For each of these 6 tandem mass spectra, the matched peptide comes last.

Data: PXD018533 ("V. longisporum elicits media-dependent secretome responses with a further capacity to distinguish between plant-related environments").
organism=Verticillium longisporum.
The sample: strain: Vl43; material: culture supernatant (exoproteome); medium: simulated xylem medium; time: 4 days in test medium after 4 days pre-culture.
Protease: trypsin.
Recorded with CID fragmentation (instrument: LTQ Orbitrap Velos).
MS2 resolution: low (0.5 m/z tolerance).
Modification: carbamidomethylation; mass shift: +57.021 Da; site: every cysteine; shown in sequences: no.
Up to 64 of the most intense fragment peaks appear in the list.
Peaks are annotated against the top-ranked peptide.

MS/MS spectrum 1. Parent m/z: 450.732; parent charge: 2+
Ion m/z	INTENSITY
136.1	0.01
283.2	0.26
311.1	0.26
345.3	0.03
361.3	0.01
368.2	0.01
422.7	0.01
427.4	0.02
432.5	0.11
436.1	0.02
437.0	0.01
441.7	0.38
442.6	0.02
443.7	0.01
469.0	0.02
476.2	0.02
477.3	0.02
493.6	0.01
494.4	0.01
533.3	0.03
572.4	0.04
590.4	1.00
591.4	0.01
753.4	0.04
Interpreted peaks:
y6	590.4
precursor-H2O^2	441.7
a2	283.2
b2	311.1
y4	432.5
y7	753.4
y6-H2O	572.4
y5	533.3
y3	345.3
b4	469.0
imm Y	136.1
y6 M+1	591.4
Ranking:
* FYGTSGLR, 0.99
Backbone bonds with an ion: 5 of 7 | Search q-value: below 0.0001

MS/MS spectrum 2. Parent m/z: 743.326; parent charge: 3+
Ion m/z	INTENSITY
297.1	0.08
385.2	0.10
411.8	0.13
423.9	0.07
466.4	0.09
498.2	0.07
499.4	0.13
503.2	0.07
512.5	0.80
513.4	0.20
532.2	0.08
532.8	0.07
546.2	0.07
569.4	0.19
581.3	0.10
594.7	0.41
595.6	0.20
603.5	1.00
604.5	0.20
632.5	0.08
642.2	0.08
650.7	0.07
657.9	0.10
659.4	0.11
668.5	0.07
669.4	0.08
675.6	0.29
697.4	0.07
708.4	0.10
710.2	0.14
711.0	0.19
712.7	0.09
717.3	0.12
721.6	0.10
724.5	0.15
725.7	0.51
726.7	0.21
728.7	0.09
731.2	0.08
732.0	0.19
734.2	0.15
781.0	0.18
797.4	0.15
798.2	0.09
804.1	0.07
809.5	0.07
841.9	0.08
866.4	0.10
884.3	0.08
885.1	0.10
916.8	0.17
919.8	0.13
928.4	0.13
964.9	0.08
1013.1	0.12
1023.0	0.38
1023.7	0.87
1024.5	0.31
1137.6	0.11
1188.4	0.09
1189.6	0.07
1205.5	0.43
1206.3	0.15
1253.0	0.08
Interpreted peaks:
b10^2	603.5
y9	1023.7
y9^2	512.5
b10	1205.5
y9 M+1	1024.5
y10^2	569.4
b13^2	781.0
b16^2	916.8
y7	797.4
b8	928.4
y10	1137.6
y7 M+1	798.2
y12^2	731.2
y16^2	964.9
y6	668.5
y9-H2O^2	503.2
b14^2	809.5
b9^2	546.2
y4	498.2
y11^2	650.7
Ranking:
* ADIHM[+15.9949]PSCYNPEEGLTSYK, 0.99
Backbone bonds with an ion: 10 of 18 | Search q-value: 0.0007

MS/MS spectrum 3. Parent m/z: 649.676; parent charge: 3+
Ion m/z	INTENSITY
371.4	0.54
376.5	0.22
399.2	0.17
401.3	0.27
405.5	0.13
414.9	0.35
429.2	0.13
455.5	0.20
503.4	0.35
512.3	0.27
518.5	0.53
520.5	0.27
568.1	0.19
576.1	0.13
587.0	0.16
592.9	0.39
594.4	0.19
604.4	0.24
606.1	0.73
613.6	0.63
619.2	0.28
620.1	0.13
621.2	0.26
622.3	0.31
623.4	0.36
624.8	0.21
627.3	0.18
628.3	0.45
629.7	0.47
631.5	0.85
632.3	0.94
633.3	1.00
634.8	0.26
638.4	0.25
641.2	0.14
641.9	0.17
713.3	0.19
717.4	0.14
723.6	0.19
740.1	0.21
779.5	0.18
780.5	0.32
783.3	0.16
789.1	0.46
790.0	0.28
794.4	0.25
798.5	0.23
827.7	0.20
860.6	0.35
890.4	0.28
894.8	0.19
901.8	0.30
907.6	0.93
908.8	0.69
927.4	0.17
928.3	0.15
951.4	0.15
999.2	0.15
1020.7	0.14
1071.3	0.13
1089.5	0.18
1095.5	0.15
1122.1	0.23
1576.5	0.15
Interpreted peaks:
y7	907.6
y7 M+1	908.8
y3	371.4
y4	518.5
b13^2	789.1
b8-H2O^2	455.5
b6	713.3
y6	779.5
b11^2	641.9
b8	927.4
y8	1020.7
b10-H2O^2	576.1
Ranking:
* WKDPDAITIQNFFPVR, 0.99
Backbone bonds with an ion: 7 of 15 | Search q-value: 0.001

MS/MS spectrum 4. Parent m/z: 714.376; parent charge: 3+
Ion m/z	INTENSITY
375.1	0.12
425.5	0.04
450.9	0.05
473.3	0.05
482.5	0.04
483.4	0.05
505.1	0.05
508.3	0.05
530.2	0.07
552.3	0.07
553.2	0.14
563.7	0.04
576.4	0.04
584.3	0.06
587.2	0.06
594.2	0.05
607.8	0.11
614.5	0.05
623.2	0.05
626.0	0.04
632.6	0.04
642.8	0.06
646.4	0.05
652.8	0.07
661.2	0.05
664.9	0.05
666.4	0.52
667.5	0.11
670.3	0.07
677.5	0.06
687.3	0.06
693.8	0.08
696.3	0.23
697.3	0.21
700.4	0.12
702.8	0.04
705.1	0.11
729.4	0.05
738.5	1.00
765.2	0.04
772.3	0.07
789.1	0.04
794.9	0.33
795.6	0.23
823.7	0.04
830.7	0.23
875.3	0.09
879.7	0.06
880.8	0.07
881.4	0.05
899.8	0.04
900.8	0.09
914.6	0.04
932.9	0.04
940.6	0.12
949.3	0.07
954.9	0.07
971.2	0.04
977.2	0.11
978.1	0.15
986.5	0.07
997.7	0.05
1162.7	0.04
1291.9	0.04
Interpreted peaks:
y13^2	738.5
b7	666.4
y14^2	794.9
y15^2	830.7
y18^2	978.1
b6	553.2
b18^2	940.6
y3	375.1
b7 M+1	667.5
b17-H2O^2 or b17-NH3^2	875.3
y11^2	646.4
y10	1162.7
Ranking:
* ADPVVALPSEFDPVESLLSR, 0.99
Backbone bonds with an ion: 8 of 19 | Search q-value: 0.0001

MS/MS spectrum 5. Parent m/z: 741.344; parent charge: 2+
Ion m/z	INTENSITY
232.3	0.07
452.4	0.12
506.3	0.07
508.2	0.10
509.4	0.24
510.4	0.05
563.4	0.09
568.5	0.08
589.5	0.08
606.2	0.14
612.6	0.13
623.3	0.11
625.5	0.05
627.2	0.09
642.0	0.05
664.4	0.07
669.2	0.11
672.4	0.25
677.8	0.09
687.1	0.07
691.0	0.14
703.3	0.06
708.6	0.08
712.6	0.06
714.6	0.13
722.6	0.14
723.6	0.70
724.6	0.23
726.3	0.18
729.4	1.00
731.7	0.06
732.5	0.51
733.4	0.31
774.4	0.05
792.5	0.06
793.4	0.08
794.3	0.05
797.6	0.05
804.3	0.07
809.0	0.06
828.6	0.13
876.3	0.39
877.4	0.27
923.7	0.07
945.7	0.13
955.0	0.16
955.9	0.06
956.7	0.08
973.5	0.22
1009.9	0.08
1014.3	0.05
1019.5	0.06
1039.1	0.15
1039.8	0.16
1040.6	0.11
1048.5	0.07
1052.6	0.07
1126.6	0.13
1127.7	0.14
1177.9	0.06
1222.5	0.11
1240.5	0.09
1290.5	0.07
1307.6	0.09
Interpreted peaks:
y7	729.4
precursor-H2O^2	732.5
y8	876.3
y8 M+1	877.4
y6	672.4
y5	509.4
b9	973.5
b6	606.2
y10	1126.6
y4	452.4
y11-H2O or a12	1222.5
y11	1240.5
b13	1307.6
b8-NH3	793.4
b6-NH3	589.5
b13-NH3	1290.5
y2	232.3
b8-H2O	792.5
y5 M+1	510.4
b8-NH3 M+1	794.3
Ranking:
* GAINSYFGYGGYGR, 0.99
Backbone bonds with an ion: 9 of 13 | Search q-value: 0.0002

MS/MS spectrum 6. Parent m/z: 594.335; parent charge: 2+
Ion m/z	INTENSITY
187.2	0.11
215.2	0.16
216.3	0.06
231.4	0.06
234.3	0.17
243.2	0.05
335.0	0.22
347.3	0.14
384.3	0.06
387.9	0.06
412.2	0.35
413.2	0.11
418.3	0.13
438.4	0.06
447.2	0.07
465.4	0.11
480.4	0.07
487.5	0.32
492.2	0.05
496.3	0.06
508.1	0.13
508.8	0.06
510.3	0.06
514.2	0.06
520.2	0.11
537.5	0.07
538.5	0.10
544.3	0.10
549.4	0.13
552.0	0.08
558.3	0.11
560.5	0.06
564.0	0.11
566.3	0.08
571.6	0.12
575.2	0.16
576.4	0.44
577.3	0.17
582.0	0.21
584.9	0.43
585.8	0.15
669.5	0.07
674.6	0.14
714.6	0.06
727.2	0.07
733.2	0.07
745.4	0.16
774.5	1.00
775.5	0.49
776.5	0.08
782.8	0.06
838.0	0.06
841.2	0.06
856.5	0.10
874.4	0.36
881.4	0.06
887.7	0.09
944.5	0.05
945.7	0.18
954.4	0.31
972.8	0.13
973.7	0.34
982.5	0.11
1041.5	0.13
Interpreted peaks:
precursor-H2O^2	584.9
y8	874.4
y9	973.7
y9^2	487.5
b9	954.4
y2	234.3
y7	745.4
b2	215.2
y3	347.3
y6	674.6
b10	1041.5
y4	418.3
a2	187.2
y8-H2O	856.5
b5	514.2
b5-H2O	496.3
Ranking:
* TLVEAQQAISK, 0.99
Backbone bonds with an ion: 8 of 10 | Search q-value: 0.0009